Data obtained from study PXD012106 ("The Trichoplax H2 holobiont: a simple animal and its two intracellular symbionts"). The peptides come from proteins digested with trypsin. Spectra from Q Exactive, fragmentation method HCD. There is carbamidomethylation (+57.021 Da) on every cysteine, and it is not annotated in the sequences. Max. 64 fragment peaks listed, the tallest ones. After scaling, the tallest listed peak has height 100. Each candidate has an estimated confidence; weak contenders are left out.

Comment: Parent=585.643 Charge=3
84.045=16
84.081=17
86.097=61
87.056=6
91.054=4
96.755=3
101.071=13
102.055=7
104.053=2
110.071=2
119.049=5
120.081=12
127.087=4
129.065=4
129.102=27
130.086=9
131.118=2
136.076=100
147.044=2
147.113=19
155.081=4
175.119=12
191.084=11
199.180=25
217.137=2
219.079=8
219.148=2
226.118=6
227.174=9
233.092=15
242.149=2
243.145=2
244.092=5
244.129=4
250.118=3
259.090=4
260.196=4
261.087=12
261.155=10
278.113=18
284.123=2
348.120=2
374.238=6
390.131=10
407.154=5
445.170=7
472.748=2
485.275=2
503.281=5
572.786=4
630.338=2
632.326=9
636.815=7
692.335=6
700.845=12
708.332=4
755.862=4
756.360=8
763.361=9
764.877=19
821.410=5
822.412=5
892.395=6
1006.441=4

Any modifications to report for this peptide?
No reportable modification.

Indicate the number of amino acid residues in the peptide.
It contains 15 residues.

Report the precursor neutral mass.
1753.907 Da, found by subtracting 1.00728 from the m/z and multiplying the difference by 3.

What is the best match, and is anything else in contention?
LLQQQAEADRLNAER (confidence 99%)

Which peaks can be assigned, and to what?
y1 = 175.119, y8(2+) = 472.748, y10(2+) = 572.786, y11(2+) = 636.815, y12(2+) = 700.845, y13(2+) = 764.877, y14(2+) = 821.410, b2 = 227.174, y12-17(2+) = 692.335, y13-18(2+) = 755.862, y13-17(2+) = 756.360, a2 = 199.180, imm E-18 = 84.045, imm L/I = 86.097, imm N = 87.056, imm Q = 101.071, imm E = 102.055
Likely also present: YNEMEELNK (2+, m/z 585.26): y1 = 147.113, y2 = 261.155, b2 = 278.113, y3 = 374.238, b3 = 407.154, y4 = 503.281, y5 = 632.326, y6 = 763.361, y8 = 1006.441